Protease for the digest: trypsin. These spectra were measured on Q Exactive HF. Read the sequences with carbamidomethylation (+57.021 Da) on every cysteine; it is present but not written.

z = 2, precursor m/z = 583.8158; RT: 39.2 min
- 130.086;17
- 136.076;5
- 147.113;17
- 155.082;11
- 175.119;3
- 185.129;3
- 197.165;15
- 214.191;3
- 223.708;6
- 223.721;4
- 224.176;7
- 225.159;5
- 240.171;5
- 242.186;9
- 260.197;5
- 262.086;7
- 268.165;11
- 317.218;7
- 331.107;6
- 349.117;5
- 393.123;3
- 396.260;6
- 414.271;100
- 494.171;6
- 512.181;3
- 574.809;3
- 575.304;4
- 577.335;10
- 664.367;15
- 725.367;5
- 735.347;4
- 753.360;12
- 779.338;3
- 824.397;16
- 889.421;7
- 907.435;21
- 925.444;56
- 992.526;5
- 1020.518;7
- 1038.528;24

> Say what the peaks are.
[(147.113, "y1"), (260.197, "y2"), (317.218, "y3"), (414.271, "y4"), (577.335, "y5"), (664.367, "y6"), (824.397, "y7"), (925.444, "y8"), (1038.528, "y9"), (242.186, "b2"), (753.360, "b6"), (907.435, "b8"), (1020.518, "b9"), (130.086, "y1-17"), (396.260, "y4-18"), (224.176, "b2-18"), (225.159, "b2-17"), (735.347, "b6-18"), (889.421, "b8-18"), (214.191, "a2"), (725.367, "a6"), (992.526, "a9"), (574.809, "parent-18^2"), (575.304, "parent-17^2"), (155.082, "int(PG)"), (262.086, "int(TC)"), (268.165, "int(PGI)"), (331.107, "int(TCS-18)"), (349.117, "int(TCS)"), (512.181, "int(TCSY)"), (136.076, "imm. Y")]

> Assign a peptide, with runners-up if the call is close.
  KLTCSYPGIK	0.99

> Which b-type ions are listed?
b2, b6, b8 and b9.